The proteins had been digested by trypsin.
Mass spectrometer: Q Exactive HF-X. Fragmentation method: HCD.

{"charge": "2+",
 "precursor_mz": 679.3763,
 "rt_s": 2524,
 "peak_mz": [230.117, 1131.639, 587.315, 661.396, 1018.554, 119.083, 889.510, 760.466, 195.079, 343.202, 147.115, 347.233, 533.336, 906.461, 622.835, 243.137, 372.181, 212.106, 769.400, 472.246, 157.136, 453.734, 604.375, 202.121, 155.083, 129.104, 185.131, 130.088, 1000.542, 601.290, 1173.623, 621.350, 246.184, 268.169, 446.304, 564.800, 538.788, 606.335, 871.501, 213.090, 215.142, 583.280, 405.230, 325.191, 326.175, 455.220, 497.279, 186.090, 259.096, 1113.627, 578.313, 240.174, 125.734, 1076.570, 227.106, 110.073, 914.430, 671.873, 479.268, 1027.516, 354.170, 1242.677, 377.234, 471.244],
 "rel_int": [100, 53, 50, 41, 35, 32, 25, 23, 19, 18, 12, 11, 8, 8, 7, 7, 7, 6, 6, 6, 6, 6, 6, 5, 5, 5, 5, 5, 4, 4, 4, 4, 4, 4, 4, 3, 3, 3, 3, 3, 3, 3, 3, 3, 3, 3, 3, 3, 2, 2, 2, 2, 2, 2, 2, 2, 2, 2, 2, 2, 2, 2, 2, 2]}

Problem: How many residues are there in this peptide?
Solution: Peptide length = 13 residues.

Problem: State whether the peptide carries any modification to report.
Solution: The answer is no.

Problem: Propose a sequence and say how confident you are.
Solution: IAPGIHYTMGGIK
Reliability: 99%
Competing matches: n/a

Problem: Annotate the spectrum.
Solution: 110.073 (imm(H)) | 129.104 (y1-18) | 130.088 (y1-17) | 147.115 (y1) | 157.136 (a2) | 185.131 (b2) | 453.734 (y8(2+)) | 538.788 (y10(2+)) | 578.313 (y11-18(2+)) | 587.315 (y11(2+)) | 606.335 (y6) | 622.835 (y12(2+)) | 769.400 (y7) | 906.461 (y8) | 1076.570 (y10) | 1173.623 (y11)

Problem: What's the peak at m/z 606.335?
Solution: m/z 606.335 = y6; the last 6 residues (TMGGIK), charge 1+.

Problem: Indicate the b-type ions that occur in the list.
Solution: b2.